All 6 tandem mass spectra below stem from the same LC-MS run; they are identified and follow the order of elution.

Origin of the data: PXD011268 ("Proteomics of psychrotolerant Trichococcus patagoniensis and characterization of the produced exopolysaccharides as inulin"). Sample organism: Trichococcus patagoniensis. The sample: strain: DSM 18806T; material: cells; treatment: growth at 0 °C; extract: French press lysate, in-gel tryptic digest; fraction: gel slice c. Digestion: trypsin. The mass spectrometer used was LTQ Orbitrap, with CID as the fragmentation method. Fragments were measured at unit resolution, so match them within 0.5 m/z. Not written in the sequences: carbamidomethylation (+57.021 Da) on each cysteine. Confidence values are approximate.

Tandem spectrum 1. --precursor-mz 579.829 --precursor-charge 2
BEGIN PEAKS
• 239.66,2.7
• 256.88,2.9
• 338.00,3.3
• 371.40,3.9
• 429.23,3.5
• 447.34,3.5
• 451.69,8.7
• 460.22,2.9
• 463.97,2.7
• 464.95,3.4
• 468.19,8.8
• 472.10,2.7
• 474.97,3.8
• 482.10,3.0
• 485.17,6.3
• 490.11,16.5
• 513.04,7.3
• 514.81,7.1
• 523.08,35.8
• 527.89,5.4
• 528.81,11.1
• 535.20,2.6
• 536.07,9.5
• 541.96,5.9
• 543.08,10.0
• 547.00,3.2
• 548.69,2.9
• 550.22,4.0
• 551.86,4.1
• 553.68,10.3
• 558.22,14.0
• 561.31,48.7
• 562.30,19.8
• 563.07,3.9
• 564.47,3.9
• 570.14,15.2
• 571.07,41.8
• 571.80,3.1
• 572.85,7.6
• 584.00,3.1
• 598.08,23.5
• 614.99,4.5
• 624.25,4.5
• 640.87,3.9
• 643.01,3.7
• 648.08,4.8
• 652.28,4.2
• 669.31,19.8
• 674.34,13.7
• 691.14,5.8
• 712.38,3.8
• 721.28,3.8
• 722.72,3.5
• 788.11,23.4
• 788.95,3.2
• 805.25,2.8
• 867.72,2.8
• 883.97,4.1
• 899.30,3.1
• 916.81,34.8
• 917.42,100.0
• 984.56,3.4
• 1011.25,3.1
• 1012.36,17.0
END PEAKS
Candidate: LKENIASQQK - 99%
Chemical formula: C49H87N15O17; Measured neutral mass: 1157.643 Da; Stretches of unproven order: S7-Q9
Fragment ions:
BEGIN PEAKS
• 239.66,2.7 ?
• 256.88,2.9 ?
• 338.00,3.3 ?
• 371.40,3.9 ?
• 429.23,3.5 ?
• 447.34,3.5 ?
• 451.69,8.7 ?
• 460.22,2.9 ?
• 463.97,2.7 ?
• 464.95,3.4 ?
• 468.19,8.8 b4-17
• 472.10,2.7 y4-18
• 474.97,3.8 ?
• 482.10,3.0 ?
• 485.17,6.3 b4
• 490.11,16.5 y4
• 513.04,7.3 ?
• 514.81,7.1 ?
• 523.08,35.8 y9(2+)
• 527.89,5.4 ?
• 528.81,11.1 ?
• 535.20,2.6 ?
• 536.07,9.5 ?
• 541.96,5.9 ?
• 543.08,10.0 y5-18
• 547.00,3.2 ?
• 548.69,2.9 ?
• 550.22,4.0 ?
• 551.86,4.1 ?
• 553.68,10.3 ?
• 558.22,14.0 ?
• 561.31,48.7 y5
• 562.30,19.8 y5 13C
• 563.07,3.9 ?
• 564.47,3.9 ?
• 570.14,15.2 ?
• 571.07,41.8 p-18(2+)
• 571.80,3.1 ?
• 572.85,7.6 ?
• 584.00,3.1 ?
• 598.08,23.5 b5
• 614.99,4.5 ?
• 624.25,4.5 ?
• 640.87,3.9 ?
• 643.01,3.7 ?
• 648.08,4.8 ?
• 652.28,4.2 b6-17
• 669.31,19.8 b6
• 674.34,13.7 y6
• 691.14,5.8 ?
• 712.38,3.8 ?
• 721.28,3.8 ?
• 722.72,3.5 ?
• 788.11,23.4 y7
• 788.95,3.2 y7 13C
• 805.25,2.8 ?
• 867.72,2.8 ?
• 883.97,4.1 ?
• 899.30,3.1 y8-18
• 916.81,34.8 ?
• 917.42,100.0 y8
• 984.56,3.4 ?
• 1011.25,3.1 ?
• 1012.36,17.0 b9
END PEAKS

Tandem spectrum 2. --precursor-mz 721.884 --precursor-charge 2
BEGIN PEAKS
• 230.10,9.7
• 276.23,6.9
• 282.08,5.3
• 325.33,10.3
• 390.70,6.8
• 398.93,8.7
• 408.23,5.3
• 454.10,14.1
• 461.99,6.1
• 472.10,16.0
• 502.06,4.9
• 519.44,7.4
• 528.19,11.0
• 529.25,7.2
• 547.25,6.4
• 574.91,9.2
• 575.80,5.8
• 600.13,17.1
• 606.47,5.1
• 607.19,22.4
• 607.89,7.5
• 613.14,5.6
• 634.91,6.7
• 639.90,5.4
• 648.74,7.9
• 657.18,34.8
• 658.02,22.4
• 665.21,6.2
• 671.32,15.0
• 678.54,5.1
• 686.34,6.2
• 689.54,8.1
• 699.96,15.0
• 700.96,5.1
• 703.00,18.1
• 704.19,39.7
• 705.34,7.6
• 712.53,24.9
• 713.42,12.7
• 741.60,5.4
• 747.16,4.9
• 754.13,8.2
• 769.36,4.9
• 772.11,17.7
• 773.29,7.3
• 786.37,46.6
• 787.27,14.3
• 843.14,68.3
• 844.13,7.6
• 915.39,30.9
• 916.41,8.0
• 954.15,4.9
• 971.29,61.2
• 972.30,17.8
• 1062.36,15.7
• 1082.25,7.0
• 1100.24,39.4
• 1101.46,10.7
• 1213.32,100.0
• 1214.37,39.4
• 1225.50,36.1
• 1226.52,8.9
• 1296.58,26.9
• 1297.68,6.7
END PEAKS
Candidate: TKLEKADEFYAK - 99%
Chemical formula: C66H103N15O21; Measured neutral mass: 1441.753 Da; Stretches of unproven order: T1-K2
Fragment ions:
BEGIN PEAKS
• 230.10,9.7 b2
• 276.23,6.9 ?
• 282.08,5.3 ?
• 325.33,10.3 ?
• 390.70,6.8 ?
• 398.93,8.7 ?
• 408.23,5.3 ?
• 454.10,14.1 b4-18
• 461.99,6.1 ?
• 472.10,16.0 b4
• 502.06,4.9 ?
• 519.44,7.4 ?
• 528.19,11.0 y4
• 529.25,7.2 ?
• 547.25,6.4 ?
• 574.91,9.2 ?
• 575.80,5.8 ?
• 600.13,17.1 b5
• 606.47,5.1 ?
• 607.19,22.4 y10(2+)
• 607.89,7.5 ?
• 613.14,5.6 ?
• 634.91,6.7 ?
• 639.90,5.4 ?
• 648.74,7.9 ?
• 657.18,34.8 y5
• 658.02,22.4 ?
• 665.21,6.2 ?
• 671.32,15.0 b6 or y11(2+)
• 678.54,5.1 ?
• 686.34,6.2 ?
• 689.54,8.1 ?
• 699.96,15.0 ?
• 700.96,5.1 ?
• 703.00,18.1 ?
• 704.19,39.7 ?
• 705.34,7.6 ?
• 712.53,24.9 p-18(2+)
• 713.42,12.7 ?
• 741.60,5.4 ?
• 747.16,4.9 ?
• 754.13,8.2 y6-18
• 769.36,4.9 b7-17
• 772.11,17.7 y6
• 773.29,7.3 y6 13C
• 786.37,46.6 b7
• 787.27,14.3 b7 13C
• 843.14,68.3 y7
• 844.13,7.6 y7 13C
• 915.39,30.9 b8
• 916.41,8.0 b8 13C
• 954.15,4.9 y8-17
• 971.29,61.2 y8
• 972.30,17.8 y8 13C
• 1062.36,15.7 b9
• 1082.25,7.0 y9-18
• 1100.24,39.4 y9
• 1101.46,10.7 ?
• 1213.32,100.0 y10
• 1214.37,39.4 y10 13C
• 1225.50,36.1 b10
• 1226.52,8.9 b10 13C
• 1296.58,26.9 b11
• 1297.68,6.7 b11 13C
END PEAKS

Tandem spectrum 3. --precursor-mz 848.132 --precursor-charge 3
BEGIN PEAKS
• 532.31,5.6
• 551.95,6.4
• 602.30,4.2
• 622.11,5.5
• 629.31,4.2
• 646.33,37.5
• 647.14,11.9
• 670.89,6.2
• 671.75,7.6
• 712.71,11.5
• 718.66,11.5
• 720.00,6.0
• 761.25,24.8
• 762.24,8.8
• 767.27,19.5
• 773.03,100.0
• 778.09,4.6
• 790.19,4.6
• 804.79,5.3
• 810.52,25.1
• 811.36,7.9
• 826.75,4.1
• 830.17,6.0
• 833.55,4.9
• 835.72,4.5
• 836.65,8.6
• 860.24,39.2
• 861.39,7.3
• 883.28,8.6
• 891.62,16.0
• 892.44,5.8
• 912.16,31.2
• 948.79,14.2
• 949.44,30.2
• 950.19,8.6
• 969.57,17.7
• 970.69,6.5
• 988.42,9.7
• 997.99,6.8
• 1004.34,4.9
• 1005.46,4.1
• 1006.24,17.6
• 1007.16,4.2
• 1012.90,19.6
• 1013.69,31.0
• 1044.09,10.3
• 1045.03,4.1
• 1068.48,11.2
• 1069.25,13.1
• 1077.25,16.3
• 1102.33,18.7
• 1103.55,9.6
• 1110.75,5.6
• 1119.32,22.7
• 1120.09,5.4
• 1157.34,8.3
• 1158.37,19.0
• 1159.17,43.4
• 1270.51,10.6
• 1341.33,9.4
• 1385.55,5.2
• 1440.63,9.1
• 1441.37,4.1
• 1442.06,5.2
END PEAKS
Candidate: ILYQSDKPVILAVNKVDNPEMR - 99%
Chemical formula: C113H188N30O34S; Measured neutral mass: 2541.374 Da; Stretches of unproven order: K7-I10, A12-V13, P19-E20, M21-R22
Fragment ions:
BEGIN PEAKS
• 532.31,5.6 y4
• 551.95,6.4 ?
• 602.30,4.2 ?
• 622.11,5.5 ?
• 629.31,4.2 ?
• 646.33,37.5 y5
• 647.14,11.9 y5 13C
• 670.89,6.2 ?
• 671.75,7.6 ?
• 712.71,11.5 ?
• 718.66,11.5 ?
• 720.00,6.0 ?
• 761.25,24.8 y6
• 762.24,8.8 y6 13C
• 767.27,19.5 ?
• 773.03,100.0 y20(3+)
• 778.09,4.6 b14(2+)
• 790.19,4.6 ?
• 804.79,5.3 ?
• 810.52,25.1 y21(3+)
• 811.36,7.9 ?
• 826.75,4.1 ?
• 830.17,6.0 ?
• 833.55,4.9 ?
• 835.72,4.5 ?
• 836.65,8.6 ?
• 860.24,39.2 y7
• 861.39,7.3 y7 13C
• 883.28,8.6 ?
• 891.62,16.0 b16(2+)
• 892.44,5.8 ?
• 912.16,31.2 y16(2+)
• 948.79,14.2 ?
• 949.44,30.2 b17(2+)
• 950.19,8.6 ?
• 969.57,17.7 y17(2+)
• 970.69,6.5 ?
• 988.42,9.7 y8
• 997.99,6.8 ?
• 1004.34,4.9 ?
• 1005.46,4.1 ?
• 1006.24,17.6 b18(2+)
• 1007.16,4.2 ?
• 1012.90,19.6 y18(2+)
• 1013.69,31.0 ?
• 1044.09,10.3 ?
• 1045.03,4.1 ?
• 1068.48,11.2 ?
• 1069.25,13.1 ?
• 1077.25,16.3 y19(2+)
• 1102.33,18.7 y9
• 1103.55,9.6 ?
• 1110.75,5.6 ?
• 1119.32,22.7 b20(2+)
• 1120.09,5.4 ?
• 1157.34,8.3 b10
• 1158.37,19.0 y20(2+)
• 1159.17,43.4 ?
• 1270.51,10.6 b11
• 1341.33,9.4 ?
• 1385.55,5.2 y12
• 1440.63,9.1 b13
• 1441.37,4.1 ?
• 1442.06,5.2 ?
END PEAKS

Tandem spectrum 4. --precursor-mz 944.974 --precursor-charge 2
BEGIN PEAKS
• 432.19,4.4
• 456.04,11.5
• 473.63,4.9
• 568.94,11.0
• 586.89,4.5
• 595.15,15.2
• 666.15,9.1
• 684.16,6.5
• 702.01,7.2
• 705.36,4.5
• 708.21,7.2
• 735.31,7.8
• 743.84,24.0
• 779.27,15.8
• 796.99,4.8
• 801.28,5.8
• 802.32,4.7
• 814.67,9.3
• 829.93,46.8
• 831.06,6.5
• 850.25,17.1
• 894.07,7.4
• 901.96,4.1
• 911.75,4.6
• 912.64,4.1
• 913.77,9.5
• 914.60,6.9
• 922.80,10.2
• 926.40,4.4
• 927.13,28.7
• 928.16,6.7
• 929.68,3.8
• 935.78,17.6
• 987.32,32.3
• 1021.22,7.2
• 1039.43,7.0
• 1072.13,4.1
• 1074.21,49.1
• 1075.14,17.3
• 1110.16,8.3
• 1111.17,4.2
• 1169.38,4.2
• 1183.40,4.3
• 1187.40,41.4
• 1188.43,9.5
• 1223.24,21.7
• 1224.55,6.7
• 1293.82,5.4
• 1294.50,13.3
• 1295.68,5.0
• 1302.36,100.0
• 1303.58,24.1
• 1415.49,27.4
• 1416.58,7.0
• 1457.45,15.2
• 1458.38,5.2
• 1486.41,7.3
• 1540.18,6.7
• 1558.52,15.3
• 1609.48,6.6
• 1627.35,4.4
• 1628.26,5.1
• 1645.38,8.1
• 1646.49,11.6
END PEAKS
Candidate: TEGDAIDLSHALAYTSPK - 99%
Chemical formula: C82H129N21O30; Measured neutral mass: 1887.933 Da; Stretches of unproven order: T1-E2, P17-K18
Fragment ions:
BEGIN PEAKS
• 432.19,4.4 y4
• 456.04,11.5 b5-18
• 473.63,4.9 ?
• 568.94,11.0 b6-18
• 586.89,4.5 b6
• 595.15,15.2 y5
• 666.15,9.1 y6
• 684.16,6.5 b7-18
• 702.01,7.2 b7
• 705.36,4.5 ?
• 708.21,7.2 y13(2+)
• 735.31,7.8 ?
• 743.84,24.0 y14(2+)
• 779.27,15.8 y7
• 796.99,4.8 b8-18
• 801.28,5.8 y15(2+)
• 802.32,4.7 ?
• 814.67,9.3 ?
• 829.93,46.8 y16(2+)
• 831.06,6.5 ?
• 850.25,17.1 y8
• 894.07,7.4 ?
• 901.96,4.1 ?
• 911.75,4.6 ?
• 912.64,4.1 ?
• 913.77,9.5 ?
• 914.60,6.9 ?
• 922.80,10.2 ?
• 926.40,4.4 ?
• 927.13,28.7 ?
• 928.16,6.7 ?
• 929.68,3.8 ?
• 935.78,17.6 p-18(2+)
• 987.32,32.3 y9
• 1021.22,7.2 b10-18
• 1039.43,7.0 b10
• 1072.13,4.1 ?
• 1074.21,49.1 y10
• 1075.14,17.3 y10 13C
• 1110.16,8.3 b11
• 1111.17,4.2 b11 13C
• 1169.38,4.2 y11-18
• 1183.40,4.3 ?
• 1187.40,41.4 y11
• 1188.43,9.5 y11 13C
• 1223.24,21.7 b12
• 1224.55,6.7 ?
• 1293.82,5.4 ?
• 1294.50,13.3 b13
• 1295.68,5.0 b13 13C
• 1302.36,100.0 y12
• 1303.58,24.1 ?
• 1415.49,27.4 y13
• 1416.58,7.0 y13 13C
• 1457.45,15.2 b14
• 1458.38,5.2 b14 13C
• 1486.41,7.3 y14
• 1540.18,6.7 ?
• 1558.52,15.3 b15
• 1609.48,6.6 ?
• 1627.35,4.4 ?
• 1628.26,5.1 ?
• 1645.38,8.1 b16
• 1646.49,11.6 ?
END PEAKS

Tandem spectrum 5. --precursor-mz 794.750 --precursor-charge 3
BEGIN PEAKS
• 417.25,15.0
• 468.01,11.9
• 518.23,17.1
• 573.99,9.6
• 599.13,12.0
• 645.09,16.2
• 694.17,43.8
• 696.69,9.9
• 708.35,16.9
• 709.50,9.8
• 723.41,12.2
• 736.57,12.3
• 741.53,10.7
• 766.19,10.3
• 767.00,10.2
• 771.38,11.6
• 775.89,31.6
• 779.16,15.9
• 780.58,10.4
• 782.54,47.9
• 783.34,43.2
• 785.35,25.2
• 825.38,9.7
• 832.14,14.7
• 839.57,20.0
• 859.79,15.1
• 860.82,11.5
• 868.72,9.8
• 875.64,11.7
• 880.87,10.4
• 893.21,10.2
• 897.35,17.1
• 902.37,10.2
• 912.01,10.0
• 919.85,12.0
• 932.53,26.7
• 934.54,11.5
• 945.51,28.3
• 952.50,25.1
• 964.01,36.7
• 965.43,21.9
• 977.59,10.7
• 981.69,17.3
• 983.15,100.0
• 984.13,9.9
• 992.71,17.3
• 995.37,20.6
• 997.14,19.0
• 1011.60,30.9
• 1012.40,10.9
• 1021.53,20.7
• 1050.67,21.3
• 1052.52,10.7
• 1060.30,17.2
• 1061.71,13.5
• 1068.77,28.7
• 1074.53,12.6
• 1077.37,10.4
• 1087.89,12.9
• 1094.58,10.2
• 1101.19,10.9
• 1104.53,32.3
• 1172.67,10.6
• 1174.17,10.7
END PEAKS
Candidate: QFAKGSAVPALFAVYQDATGNAR - 90%
Chemical formula: C107H164N30O32; Measured neutral mass: 2381.228 Da; Stretches of unproven order: Q1-A13, Q16-A18, G20-A22
Fragment ions:
BEGIN PEAKS
• 417.25,15.0 y4
• 468.01,11.9 ?
• 518.23,17.1 y5
• 573.99,9.6 ?
• 599.13,12.0 ?
• 645.09,16.2 b13(2+)
• 694.17,43.8 b14(2+)
• 696.69,9.9 ?
• 708.35,16.9 ?
• 709.50,9.8 ?
• 723.41,12.2 ?
• 736.57,12.3 ?
• 741.53,10.7 ?
• 766.19,10.3 ?
• 767.00,10.2 ?
• 771.38,11.6 b8-18
• 775.89,31.6 b15(2+)
• 779.16,15.9 ?
• 780.58,10.4 ?
• 782.54,47.9 ?
• 783.34,43.2 ?
• 785.35,25.2 ?
• 825.38,9.7 ?
• 832.14,14.7 ?
• 839.57,20.0 ?
• 859.79,15.1 ?
• 860.82,11.5 ?
• 868.72,9.8 ?
• 875.64,11.7 ?
• 880.87,10.4 ?
• 893.21,10.2 ?
• 897.35,17.1 ?
• 902.37,10.2 ?
• 912.01,10.0 ?
• 919.85,12.0 ?
• 932.53,26.7 ?
• 934.54,11.5 ?
• 945.51,28.3 ?
• 952.50,25.1 ?
• 964.01,36.7 ?
• 965.43,21.9 ?
• 977.59,10.7 ?
• 981.69,17.3 ?
• 983.15,100.0 ?
• 984.13,9.9 ?
• 992.71,17.3 ?
• 995.37,20.6 y9
• 997.14,19.0 ?
• 1011.60,30.9 ?
• 1012.40,10.9 ?
• 1021.53,20.7 ?
• 1050.67,21.3 ?
• 1052.52,10.7 ?
• 1060.30,17.2 ?
• 1061.71,13.5 ?
• 1068.77,28.7 ?
• 1074.53,12.6 ?
• 1077.37,10.4 ?
• 1087.89,12.9 ?
• 1094.58,10.2 y10
• 1101.19,10.9 ?
• 1104.53,32.3 b22(2+)
• 1172.67,10.6 ?
• 1174.17,10.7 ?
END PEAKS

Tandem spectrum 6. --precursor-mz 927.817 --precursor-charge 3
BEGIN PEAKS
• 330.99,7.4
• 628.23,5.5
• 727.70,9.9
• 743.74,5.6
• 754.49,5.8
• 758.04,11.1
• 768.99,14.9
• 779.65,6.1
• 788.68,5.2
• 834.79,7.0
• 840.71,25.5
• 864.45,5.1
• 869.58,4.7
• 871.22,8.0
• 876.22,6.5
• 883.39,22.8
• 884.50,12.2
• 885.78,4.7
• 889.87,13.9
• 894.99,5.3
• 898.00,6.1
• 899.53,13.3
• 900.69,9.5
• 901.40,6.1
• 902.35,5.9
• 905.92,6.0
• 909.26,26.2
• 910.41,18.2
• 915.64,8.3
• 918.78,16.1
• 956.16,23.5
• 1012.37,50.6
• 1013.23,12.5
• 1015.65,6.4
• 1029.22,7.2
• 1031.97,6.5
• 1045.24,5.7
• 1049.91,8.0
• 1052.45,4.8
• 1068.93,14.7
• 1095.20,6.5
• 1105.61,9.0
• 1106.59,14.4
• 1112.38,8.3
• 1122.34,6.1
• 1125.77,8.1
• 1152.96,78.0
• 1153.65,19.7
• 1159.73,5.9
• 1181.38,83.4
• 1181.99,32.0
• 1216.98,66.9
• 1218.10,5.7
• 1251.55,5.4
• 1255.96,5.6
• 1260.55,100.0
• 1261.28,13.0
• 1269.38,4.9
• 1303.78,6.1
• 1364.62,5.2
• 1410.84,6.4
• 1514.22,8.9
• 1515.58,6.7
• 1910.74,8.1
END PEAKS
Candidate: NFSAGPAILPESVLEKVQSEM[Oxidation]LSYR - 90%
Chemical formula: C123H197N31O40S; Measured neutral mass: 2780.429 Da; Stretches of unproven order: P6-A7, P10-Q18, S19-R25
Fragment ions:
BEGIN PEAKS
• 330.99,7.4 ?
• 628.23,5.5 b7-17
• 727.70,9.9 ?
• 743.74,5.6 ?
• 754.49,5.8 b15-18(2+)
• 758.04,11.1 ?
• 768.99,14.9 ?
• 779.65,6.1 ?
• 788.68,5.2 ?
• 834.79,7.0 ?
• 840.71,25.5 ?
• 864.45,5.1 ?
• 869.58,4.7 ?
• 871.22,8.0 b9
• 876.22,6.5 ?
• 883.39,22.8 y7-18
• 884.50,12.2 y7-18 13C
• 885.78,4.7 ?
• 889.87,13.9 y24(3+)
• 894.99,5.3 ?
• 898.00,6.1 ?
• 899.53,13.3 ?
• 900.69,9.5 ?
• 901.40,6.1 y7
• 902.35,5.9 ?
• 905.92,6.0 ?
• 909.26,26.2 ?
• 910.41,18.2 ?
• 915.64,8.3 ?
• 918.78,16.1 ?
• 956.16,23.5 y16(2+)
• 1012.37,50.6 y17(2+)
• 1013.23,12.5 ?
• 1015.65,6.4 ?
• 1029.22,7.2 ?
• 1031.97,6.5 ?
• 1045.24,5.7 ?
• 1049.91,8.0 ?
• 1052.45,4.8 ?
• 1068.93,14.7 y18(2+)
• 1095.20,6.5 ?
• 1105.61,9.0 ?
• 1106.59,14.4 ?
• 1112.38,8.3 ?
• 1122.34,6.1 ?
• 1125.77,8.1 ?
• 1152.96,78.0 y20(2+)
• 1153.65,19.7 ?
• 1159.73,5.9 ?
• 1181.38,83.4 y21(2+)
• 1181.99,32.0 ?
• 1216.98,66.9 y22(2+)
• 1218.10,5.7 ?
• 1251.55,5.4 y23-18(2+)
• 1255.96,5.6 ?
• 1260.55,100.0 y23(2+)
• 1261.28,13.0 ?
• 1269.38,4.9 ?
• 1303.78,6.1 ?
• 1364.62,5.2 ?
• 1410.84,6.4 ?
• 1514.22,8.9 ?
• 1515.58,6.7 ?
• 1910.74,8.1 y16
END PEAKS